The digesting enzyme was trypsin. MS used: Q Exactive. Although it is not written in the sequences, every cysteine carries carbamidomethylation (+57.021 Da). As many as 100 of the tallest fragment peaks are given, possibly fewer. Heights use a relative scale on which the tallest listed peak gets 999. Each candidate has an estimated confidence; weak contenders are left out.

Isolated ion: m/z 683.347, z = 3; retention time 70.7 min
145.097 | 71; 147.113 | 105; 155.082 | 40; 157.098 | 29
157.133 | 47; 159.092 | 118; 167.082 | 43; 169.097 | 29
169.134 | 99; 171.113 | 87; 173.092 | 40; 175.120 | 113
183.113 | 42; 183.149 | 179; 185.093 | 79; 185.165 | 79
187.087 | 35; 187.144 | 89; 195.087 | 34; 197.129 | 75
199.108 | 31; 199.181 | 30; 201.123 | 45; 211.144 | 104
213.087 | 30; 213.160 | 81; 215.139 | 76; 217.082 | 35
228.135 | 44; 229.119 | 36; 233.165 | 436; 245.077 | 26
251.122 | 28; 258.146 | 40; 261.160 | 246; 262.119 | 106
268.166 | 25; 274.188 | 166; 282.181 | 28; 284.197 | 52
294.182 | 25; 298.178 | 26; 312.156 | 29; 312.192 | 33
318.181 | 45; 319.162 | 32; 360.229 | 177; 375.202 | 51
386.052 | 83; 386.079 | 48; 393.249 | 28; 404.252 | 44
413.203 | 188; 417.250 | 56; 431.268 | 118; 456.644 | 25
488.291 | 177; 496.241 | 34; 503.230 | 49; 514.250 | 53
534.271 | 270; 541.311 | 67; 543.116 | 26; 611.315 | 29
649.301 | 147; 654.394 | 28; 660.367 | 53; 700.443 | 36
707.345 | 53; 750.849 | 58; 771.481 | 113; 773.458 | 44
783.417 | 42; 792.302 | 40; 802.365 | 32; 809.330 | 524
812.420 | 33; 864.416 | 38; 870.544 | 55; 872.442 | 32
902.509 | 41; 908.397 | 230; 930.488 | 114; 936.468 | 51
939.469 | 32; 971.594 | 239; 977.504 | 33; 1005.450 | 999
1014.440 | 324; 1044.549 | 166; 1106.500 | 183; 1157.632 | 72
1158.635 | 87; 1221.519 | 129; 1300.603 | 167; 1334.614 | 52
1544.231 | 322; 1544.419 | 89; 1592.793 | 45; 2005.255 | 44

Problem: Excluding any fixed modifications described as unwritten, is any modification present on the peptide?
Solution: No, none.

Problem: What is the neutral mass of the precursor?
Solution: By the relation M = (m/z − 1.00728) × 3, M is 2047.019 Da.

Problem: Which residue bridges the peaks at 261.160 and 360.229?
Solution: The residue matching the gap of 99.069 is valine (V), residue mass 99.068.

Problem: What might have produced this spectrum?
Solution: LFVAVPSLDTPVCDMEVR (very high)

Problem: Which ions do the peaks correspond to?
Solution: 157.098 = internal PS-CO, 167.082 = internal PS-H2O, 169.134 = internal VP-CO, 171.113 = internal VA, 175.120 = y1, 183.113 = internal SL-H2O, 185.093 = internal PS, 197.129 = internal VP, 199.108 = internal TP, 201.123 = internal SL, 217.082 = internal DT, 229.119 = internal LD, 233.165 = a2, 261.160 = b2, 268.166 = internal AVP, 274.188 = y2, 298.178 = internal PSL, 318.181 = internal FVA, 360.229 = b3, 413.203 = internal PSLD, 417.250 = internal FVAV, 431.268 = b4, 503.230 = y8^2, 514.250 = internal PSLDT, 534.271 = y4, 649.301 = y5, 750.849 = y13-H2O^2, 792.302 = y6-NH3, 809.330 = y6, 908.397 = y7, 1005.450 = y8, 1106.500 = y9, 1221.519 = y10, 1334.614 = y11